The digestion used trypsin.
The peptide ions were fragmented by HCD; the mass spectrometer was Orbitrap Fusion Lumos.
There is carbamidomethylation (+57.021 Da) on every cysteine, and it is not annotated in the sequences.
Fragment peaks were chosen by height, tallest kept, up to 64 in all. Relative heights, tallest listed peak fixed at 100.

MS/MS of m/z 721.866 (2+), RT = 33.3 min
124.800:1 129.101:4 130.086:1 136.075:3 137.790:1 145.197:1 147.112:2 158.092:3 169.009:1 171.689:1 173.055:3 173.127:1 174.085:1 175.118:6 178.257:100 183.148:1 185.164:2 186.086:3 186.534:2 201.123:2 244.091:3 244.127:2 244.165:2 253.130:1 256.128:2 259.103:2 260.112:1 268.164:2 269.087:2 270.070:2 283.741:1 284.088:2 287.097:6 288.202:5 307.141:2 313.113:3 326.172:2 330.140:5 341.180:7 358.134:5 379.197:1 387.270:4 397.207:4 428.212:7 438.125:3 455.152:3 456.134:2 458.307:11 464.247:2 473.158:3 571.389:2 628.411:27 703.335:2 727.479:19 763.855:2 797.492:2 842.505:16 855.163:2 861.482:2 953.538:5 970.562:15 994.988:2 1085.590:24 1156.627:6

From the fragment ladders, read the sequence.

The precursor m/z of 721.866 at charge 2+ translates to a neutral mass of 1441.717 Da.

y ions read from the C-terminal end; the starting point is water plus a proton (19.018):
y1 175.118: +156.100 = R
y2 288.202: +113.084 = L/I
y3 387.270: +99.068 = V
y4 458.307: +71.037 = A
y5 571.389: +113.082 = L/I
y6 628.411: +57.022 = G
y7 727.479: +99.068 = V
y8 842.505: +115.026 = D
y9 970.562: +128.057 = Q
y10 1085.590: +115.028 = D
y11 1156.627: +71.037 = A
Subtracting the last y ion from MH+: 286.10 = residues not identified by this step

Take a proton (1.007) as the start and read the b series from the N-terminus:
b2 173.055: +172.048 = perhaps D + G (order unknown)
b3 287.097: +114.042 = N
b4 358.134: +71.037 = A
b5 473.158: +115.024 = D

Combined: <gap 172.048>NADQDVGLAVLR. These steps give only the mass of each gap. Leu and Ile weigh the same, so both are written L.

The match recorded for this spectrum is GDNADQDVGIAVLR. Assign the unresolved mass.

172.048: GD, 172.048 by calculation
Calculated mass 1441.716 Da; observed 1441.717 Da.

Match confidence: 99%
Annotation:
m/z 158.092: y1-NH3
m/z 173.055: b2
m/z 175.118: y1
m/z 186.086: internal NA
m/z 244.091: internal DQ
m/z 259.103: a3
m/z 269.087: b3-H2O
m/z 270.070: b3-NH3
m/z 287.097: b3
m/z 288.202: y2
m/z 330.140: a4
m/z 358.134: b4
m/z 387.270: y3
m/z 455.152: b5-H2O
m/z 456.134: b5-NH3
m/z 458.307: y4
m/z 473.158: b5
m/z 571.389: y5
m/z 628.411: y6
m/z 727.479: y7
m/z 842.505: y8
m/z 953.538: y9-NH3
m/z 970.562: y9
m/z 1085.590: y10
m/z 1156.627: y11